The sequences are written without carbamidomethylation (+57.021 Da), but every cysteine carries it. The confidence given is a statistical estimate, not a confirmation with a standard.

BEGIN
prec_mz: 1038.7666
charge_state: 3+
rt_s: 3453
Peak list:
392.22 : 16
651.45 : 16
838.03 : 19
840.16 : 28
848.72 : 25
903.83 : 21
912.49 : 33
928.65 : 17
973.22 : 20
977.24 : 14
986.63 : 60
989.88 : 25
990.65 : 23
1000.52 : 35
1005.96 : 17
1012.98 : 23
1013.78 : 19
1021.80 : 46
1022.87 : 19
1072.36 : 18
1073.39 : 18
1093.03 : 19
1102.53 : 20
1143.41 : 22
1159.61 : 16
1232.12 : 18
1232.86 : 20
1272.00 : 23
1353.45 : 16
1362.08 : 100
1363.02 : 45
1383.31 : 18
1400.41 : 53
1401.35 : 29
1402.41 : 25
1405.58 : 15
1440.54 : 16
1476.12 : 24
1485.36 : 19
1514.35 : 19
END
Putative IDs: {"RGTGGDS(ph)GPEEDYLSLGAEACNFMQSSAK": 0.40, "RGT(ph)GGDSGPEEDYLSLGAEACNFMQSSAK": 0.20, "RGTGGDSGPEEDY(ph)LSLGAEACNFMQSSAK": 0.15, "RGTGGDSGPEEDYLS(ph)LGAEACNFMQSSAK": 0.10}
The peaks do not settle the modification site.
Species: Mus musculus
Fragment annotation, assuming the first: 392.22 [y4], 651.45 [y6], 912.49 [y8], 973.22 [b20-H3PO4++], 977.24 [b10-NH3 or b19-H2O++], 986.63 [b19++], 1012.98 [b20-H2O++], 1021.80 [b20++], 1072.36 [y9], 1093.03 [b21-H2O++], 1143.41 [y10], 1232.86 [b23++], 1353.45 [b25-NH3++ or b25-H2O++], 1362.08 [b25++], 1400.41 [y13], 1405.58 [b26++], 1440.54 [b27-NH3++ or b27-H2O++], 1514.35 [b14]

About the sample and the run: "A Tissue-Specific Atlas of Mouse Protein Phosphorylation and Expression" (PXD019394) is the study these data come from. The sample under study is from Mus musculus. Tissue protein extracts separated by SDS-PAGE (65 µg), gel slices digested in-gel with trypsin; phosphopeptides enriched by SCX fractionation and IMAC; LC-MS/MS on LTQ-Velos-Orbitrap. For digestion, trypsin was used. The experiment used CID for fragmentation. Fragments were measured at unit resolution, so match them within 0.5 m/z.